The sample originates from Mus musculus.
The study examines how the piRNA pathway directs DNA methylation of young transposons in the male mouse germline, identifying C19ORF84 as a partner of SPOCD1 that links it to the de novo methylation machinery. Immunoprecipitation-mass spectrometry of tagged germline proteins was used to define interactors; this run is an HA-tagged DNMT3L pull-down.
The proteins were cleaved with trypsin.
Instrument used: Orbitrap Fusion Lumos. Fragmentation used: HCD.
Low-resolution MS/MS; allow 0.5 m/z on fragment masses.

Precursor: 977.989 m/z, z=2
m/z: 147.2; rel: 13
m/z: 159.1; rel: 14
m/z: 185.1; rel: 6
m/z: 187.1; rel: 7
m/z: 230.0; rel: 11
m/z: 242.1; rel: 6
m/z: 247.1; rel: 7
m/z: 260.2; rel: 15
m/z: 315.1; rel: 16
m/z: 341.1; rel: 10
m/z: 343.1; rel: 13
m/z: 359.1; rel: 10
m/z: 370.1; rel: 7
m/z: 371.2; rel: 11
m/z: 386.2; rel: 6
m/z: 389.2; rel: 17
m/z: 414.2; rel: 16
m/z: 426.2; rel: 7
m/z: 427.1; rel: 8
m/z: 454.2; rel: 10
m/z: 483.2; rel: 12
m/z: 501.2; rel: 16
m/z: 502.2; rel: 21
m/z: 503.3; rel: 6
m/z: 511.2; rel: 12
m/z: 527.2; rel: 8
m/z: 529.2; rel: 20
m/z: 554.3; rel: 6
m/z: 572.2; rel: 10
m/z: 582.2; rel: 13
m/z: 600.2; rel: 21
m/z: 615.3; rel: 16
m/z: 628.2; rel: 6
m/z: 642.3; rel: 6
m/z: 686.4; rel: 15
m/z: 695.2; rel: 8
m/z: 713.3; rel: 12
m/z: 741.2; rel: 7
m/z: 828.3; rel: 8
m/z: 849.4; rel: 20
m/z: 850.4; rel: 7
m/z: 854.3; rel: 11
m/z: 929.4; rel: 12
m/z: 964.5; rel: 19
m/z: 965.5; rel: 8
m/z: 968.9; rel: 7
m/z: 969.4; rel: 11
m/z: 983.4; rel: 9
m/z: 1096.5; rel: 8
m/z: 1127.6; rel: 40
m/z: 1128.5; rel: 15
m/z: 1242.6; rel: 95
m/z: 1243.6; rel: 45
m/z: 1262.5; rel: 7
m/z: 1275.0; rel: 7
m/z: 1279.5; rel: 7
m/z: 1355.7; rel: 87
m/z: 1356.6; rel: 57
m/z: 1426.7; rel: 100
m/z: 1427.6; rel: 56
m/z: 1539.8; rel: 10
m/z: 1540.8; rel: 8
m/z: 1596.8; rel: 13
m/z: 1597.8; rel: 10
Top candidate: GEN[Deamidated]GGLALDYDYALLELK 0.95
Matched intensity: 80% | From protein: Inactive serine protease 35 (Prss35, Q8C0F9) | Measured neutral mass: 1953.963 Da | Order not fixed by the main ion series: G1-E2, N3-G4
Fragment ions:
m/z: 147.2; rel: 13; label: y_1
m/z: 159.1; rel: 14; label: a_2
m/z: 185.1; rel: 6; label: unknown
m/z: 187.1; rel: 7; label: b_2
m/z: 230.0; rel: 11; label: unknown
m/z: 242.1; rel: 6; label: y_2-H2O
m/z: 247.1; rel: 7; label: unknown
m/z: 260.2; rel: 15; label: y_2
m/z: 315.1; rel: 16; label: unknown
m/z: 341.1; rel: 10; label: b_4-H2O
m/z: 343.1; rel: 13; label: unknown
m/z: 359.1; rel: 10; label: b_4
m/z: 370.1; rel: 7; label: unknown
m/z: 371.2; rel: 11; label: y_3-H2O
m/z: 386.2; rel: 6; label: unknown
m/z: 389.2; rel: 17; label: y_3
m/z: 414.2; rel: 16; label: unknown
m/z: 426.2; rel: 7; label: unknown
m/z: 427.1; rel: 8; label: unknown
m/z: 454.2; rel: 10; label: unknown
m/z: 483.2; rel: 12; label: unknown
m/z: 501.2; rel: 16; label: a_6
m/z: 502.2; rel: 21; label: y_4
m/z: 503.3; rel: 6; label: y_4 13C
m/z: 511.2; rel: 12; label: b_6-H2O
m/z: 527.2; rel: 8; label: unknown
m/z: 529.2; rel: 20; label: b_6
m/z: 554.3; rel: 6; label: unknown
m/z: 572.2; rel: 10; label: a_7
m/z: 582.2; rel: 13; label: b_7-H2O
m/z: 600.2; rel: 21; label: b_7
m/z: 615.3; rel: 16; label: y_5
m/z: 628.2; rel: 6; label: unknown
m/z: 642.3; rel: 6; label: unknown
m/z: 686.4; rel: 15; label: y_6
m/z: 695.2; rel: 8; label: b_8-H2O
m/z: 713.3; rel: 12; label: b_8
m/z: 741.2; rel: 7; label: unknown
m/z: 828.3; rel: 8; label: b_9
m/z: 849.4; rel: 20; label: y_7
m/z: 850.4; rel: 7; label: y_7 13C
m/z: 854.3; rel: 11; label: unknown
m/z: 929.4; rel: 12; label: unknown
m/z: 964.5; rel: 19; label: y_8
m/z: 965.5; rel: 8; label: y_8 13C
m/z: 968.9; rel: 7; label: precursor-H2O++
m/z: 969.4; rel: 11; label: unknown
m/z: 983.4; rel: 9; label: unknown
m/z: 1096.5; rel: 8; label: unknown
m/z: 1127.6; rel: 40; label: y_9
m/z: 1128.5; rel: 15; label: y_9 13C
m/z: 1242.6; rel: 95; label: y_10
m/z: 1243.6; rel: 45; label: y_10 13C
m/z: 1262.5; rel: 7; label: unknown
m/z: 1275.0; rel: 7; label: unknown
m/z: 1279.5; rel: 7; label: unknown
m/z: 1355.7; rel: 87; label: y_11
m/z: 1356.6; rel: 57; label: y_11 13C
m/z: 1426.7; rel: 100; label: y_12
m/z: 1427.6; rel: 56; label: y_12 13C
m/z: 1539.8; rel: 10; label: y_13
m/z: 1540.8; rel: 8; label: y_13 13C
m/z: 1596.8; rel: 13; label: y_14
m/z: 1597.8; rel: 10; label: y_14 13C